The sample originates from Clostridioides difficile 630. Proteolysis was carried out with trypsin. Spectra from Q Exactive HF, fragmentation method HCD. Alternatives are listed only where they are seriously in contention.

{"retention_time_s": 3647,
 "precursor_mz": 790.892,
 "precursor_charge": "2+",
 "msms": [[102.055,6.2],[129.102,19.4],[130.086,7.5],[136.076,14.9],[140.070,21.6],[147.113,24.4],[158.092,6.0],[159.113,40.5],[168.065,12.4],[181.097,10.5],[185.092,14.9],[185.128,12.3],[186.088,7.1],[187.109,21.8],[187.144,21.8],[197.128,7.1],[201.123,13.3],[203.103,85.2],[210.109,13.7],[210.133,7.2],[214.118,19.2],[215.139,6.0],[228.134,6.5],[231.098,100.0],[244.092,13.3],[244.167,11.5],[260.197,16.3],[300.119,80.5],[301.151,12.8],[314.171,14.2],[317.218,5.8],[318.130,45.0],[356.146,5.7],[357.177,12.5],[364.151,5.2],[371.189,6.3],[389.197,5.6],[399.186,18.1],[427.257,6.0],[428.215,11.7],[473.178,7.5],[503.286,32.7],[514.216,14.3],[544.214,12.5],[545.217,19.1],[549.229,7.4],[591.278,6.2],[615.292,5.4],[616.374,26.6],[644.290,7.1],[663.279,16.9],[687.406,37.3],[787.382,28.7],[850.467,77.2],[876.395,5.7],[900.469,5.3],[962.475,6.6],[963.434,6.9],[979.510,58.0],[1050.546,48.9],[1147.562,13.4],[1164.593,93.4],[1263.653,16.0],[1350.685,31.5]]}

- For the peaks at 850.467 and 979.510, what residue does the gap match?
  The distance between the peaks is 129.043, which fits the residue mass of glutamate (E), 129.043.

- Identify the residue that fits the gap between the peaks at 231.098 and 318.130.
  Difference 87.032, in line with serine (S) (residue mass 87.032).

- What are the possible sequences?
  TESVNAEYALNEIK
Assignment confidence: 99%

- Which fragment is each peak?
  147.113 [y1]; 260.197 [y2]; 503.286 [y4]; 616.374 [y5]; 687.406 [y6]; 850.467 [y7]; 979.510 [y8]; 1050.546 [y9]; 1164.593 [y10]; 1263.653 [y11]; 1350.685 [y12]; 231.098 [b2]; 318.130 [b3]; 129.102 [y1-H2O]; 130.086 [y1-NH3]; 962.475 [y8-NH3]; 1147.562 [y10-NH3]; 300.119 [b3-H2O]; 399.186 [b4-H2O]; 514.216 [b5-NH3]; 203.103 [a2]; 158.092 [internal NA-CO]; 159.113 [internal SV-CO]; 185.128 [internal AL]; 186.088 [internal NA]; 187.109 [internal SV]; 214.118 [internal VN]; 228.134 [internal LN]; 244.092 [internal NE]; 301.151 [internal SVN]; 357.177 [internal LNE]; 364.151 [internal AEY]; 428.215 [internal ALNE]; 102.055 [Imm-E]; 136.076 [Imm-Y]

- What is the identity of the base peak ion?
  The peak at m/z 231.098 is b2: the first 2 residues (TE), charge 1+.

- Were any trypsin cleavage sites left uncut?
  There are none.

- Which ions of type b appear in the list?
  b2 and b3.

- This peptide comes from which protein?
  Phosphoenolpyruvate-protein phosphotransferase (ptsI, Q183J1), residues 94 to 107.